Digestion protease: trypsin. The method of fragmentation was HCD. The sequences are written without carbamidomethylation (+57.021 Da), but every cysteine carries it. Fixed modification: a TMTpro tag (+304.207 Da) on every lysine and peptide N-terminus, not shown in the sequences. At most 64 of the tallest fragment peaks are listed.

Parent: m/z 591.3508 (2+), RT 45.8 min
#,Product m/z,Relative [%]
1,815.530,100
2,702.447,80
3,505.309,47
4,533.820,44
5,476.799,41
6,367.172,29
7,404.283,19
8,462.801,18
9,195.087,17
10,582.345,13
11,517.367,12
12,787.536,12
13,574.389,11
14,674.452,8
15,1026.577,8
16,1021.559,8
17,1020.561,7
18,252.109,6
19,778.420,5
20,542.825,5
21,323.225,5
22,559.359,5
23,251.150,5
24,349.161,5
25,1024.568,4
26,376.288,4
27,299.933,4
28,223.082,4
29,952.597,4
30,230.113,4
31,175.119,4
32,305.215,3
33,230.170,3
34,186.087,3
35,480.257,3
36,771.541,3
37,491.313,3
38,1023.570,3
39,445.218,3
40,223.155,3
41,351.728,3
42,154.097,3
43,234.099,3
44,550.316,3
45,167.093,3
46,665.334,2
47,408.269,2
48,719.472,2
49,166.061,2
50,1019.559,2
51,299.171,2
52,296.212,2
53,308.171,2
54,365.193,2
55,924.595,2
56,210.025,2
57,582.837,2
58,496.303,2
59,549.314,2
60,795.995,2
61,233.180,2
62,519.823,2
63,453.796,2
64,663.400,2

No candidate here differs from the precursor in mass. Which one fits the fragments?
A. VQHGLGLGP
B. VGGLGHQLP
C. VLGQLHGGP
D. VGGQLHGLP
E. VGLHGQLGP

Final answer: C, VLGQLHGGP. In terms of matched b and y ions, the counts are 4 for A, 3 for B, 14 for C, 3 for D and 5 for E.

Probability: 0.99
Explained peaks: internal HG-CO at 167.093, internal GQ at 186.087, internal HG at 195.087, internal LH-CO at 223.155, y3 at 230.113, internal LH at 251.150, internal HGG at 252.109, internal LGQ at 299.171, intact tag at 305.215, internal LHG at 308.171, y4-H2O at 349.161, internal LHGG at 365.193, y4 at 367.172, a1 at 376.288, b1 at 404.283, b6(2+) at 476.799, y5 at 480.257, b7-H2O(2+) at 496.303, b7(2+) at 505.309, b2 at 517.367, b8(2+) at 533.820, b3 at 574.389, prec-H2O(2+) at 582.345, prec-NH3(2+) at 582.837, y7 at 665.334, a4 at 674.452, b4 at 702.447, y8 at 778.420, a5 at 787.536, b5 at 815.530, a6 at 924.595, b6 at 952.597